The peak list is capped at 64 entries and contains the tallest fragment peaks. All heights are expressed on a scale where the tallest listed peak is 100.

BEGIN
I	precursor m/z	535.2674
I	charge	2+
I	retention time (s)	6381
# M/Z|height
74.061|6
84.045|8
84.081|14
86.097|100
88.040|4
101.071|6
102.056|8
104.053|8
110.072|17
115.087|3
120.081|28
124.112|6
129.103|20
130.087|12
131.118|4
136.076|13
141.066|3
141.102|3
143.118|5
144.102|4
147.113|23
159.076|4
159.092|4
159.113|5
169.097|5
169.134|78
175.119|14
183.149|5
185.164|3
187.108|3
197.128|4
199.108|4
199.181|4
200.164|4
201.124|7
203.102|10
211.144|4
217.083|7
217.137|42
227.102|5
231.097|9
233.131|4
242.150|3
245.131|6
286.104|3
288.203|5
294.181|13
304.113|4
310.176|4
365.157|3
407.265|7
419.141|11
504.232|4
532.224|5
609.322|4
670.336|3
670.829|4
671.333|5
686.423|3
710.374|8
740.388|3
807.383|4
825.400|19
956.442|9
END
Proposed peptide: LMDTSDLFK
Assignment confidence: 99%
Modifications: none; Explained intensity: 54%; Backbone bonds with an ion: 7 of 8; From protein: Spectrin beta chain (unc-70, E0AHA7); Species: Caenorhabditis elegans; Measured neutral mass: 1068.520 Da
Identified fragments: 74.061 = imm(T) | 84.081 = imm(K-NH3) | 86.097 = imm(L/I) | 88.040 = imm(D) | 104.053 = imm(M) | 120.081 = imm(F) | 129.103 = y1-H2O | 130.087 = y1-NH3 | 147.113 = y1 | 217.083 = int(DT) | 217.137 = a2 | 245.131 = b2 | 286.104 = int(DTS-H2O) | 294.181 = y2 | 304.113 = int(DTS) | 407.265 = y3 | 419.141 = int(DTSD) | 609.322 = y5 | 710.374 = y6 | 807.383 = y7-H2O | 825.400 = y7 | 956.442 = y8

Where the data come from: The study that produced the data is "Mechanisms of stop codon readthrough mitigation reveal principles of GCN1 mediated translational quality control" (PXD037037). Species listed for the study: Caenorhabditis elegans and Homo sapiens. Digestion protease: trypsin. Fragmentation: HCD; instrument: Q Exactive HF.